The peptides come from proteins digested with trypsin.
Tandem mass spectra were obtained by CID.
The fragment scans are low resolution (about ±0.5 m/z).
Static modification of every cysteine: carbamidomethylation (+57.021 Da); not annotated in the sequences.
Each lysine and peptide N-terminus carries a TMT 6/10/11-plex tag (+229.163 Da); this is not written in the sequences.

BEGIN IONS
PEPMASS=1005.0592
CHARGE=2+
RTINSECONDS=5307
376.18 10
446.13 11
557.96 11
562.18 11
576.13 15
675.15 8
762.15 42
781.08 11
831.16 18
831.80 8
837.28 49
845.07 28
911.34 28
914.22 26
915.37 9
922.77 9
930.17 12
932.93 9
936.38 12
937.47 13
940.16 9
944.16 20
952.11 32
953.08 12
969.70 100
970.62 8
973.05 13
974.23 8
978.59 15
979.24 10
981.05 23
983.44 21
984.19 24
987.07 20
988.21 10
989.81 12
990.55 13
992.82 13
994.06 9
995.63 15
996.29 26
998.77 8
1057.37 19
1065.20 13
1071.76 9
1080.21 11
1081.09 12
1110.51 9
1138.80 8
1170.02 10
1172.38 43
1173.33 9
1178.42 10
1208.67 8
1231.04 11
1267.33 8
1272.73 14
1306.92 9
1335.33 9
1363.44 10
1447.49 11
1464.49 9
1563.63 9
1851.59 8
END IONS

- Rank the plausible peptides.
  SEVTGQLIDFQWK
Conf.: high, 99%

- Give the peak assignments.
  376.18 = y1 | 446.13 = b2 | 562.18 = y2 | 675.15 = a5 | 831.16 = b6 | 837.28 = y4 | 944.16 = b7 | 952.11 = y5 | 953.08 = y5 isotope | 995.63 = parent-H2O 2+ | 1057.37 = b8 | 1172.38 = b9 | 1173.33 = b9 isotope | 1178.42 = y7 | 1363.44 = y9 | 1447.49 = b11 | 1464.49 = y10 | 1563.63 = y11